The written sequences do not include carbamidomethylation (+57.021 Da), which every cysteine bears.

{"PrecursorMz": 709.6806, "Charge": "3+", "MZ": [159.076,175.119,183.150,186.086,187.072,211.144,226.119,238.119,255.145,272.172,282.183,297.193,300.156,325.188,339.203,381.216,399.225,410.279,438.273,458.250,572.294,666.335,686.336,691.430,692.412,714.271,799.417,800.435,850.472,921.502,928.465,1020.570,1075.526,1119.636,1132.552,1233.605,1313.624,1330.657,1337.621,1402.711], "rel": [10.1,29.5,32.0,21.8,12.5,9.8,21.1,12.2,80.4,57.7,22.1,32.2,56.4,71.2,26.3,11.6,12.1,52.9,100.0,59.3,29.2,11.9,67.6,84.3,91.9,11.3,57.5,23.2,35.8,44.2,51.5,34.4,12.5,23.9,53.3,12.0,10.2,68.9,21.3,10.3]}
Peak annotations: 175.119 -> y1 +R; 458.250 -> y3 +PW; 572.294 -> y4 +N; 686.336 -> y5 +N; 799.417 -> y6 +L; 928.465 -> y7 +E; 1075.526 -> y8 +F; 1132.552 -> y9 +G; 1233.605 -> y10 +T; 1330.657 -> y11 +P; 186.086 -> b2 +GQ; 1313.624 -> y11-NH3; 282.183 -> internal PIA; 325.188 -> internal NPI
Peptide: GQTDNPIAPTGFELNNPWR
Confidence: firm, 98%
Modifications: none | Theoretical neutral mass: 2126.0181 Da | Error: +0.9 ppm | Matched intensity: 38% | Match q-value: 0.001 | Organism: Verticillium dahliae | Stretches of unproven order: G1-Q2, T3-A8, P17-W18

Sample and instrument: Organism(s): Verticillium dahliae JR2. The sample: strain: JR2; material: mycelium; medium: potato dextrose medium; time: 72 h growth; extract: GFP-Trap affinity pull-down. The peptides come from proteins digested with trypsin. Data acquired on Q Exactive HF. Where isotope peaks gave a fragment's charge, it was converted to its singly charged m/z.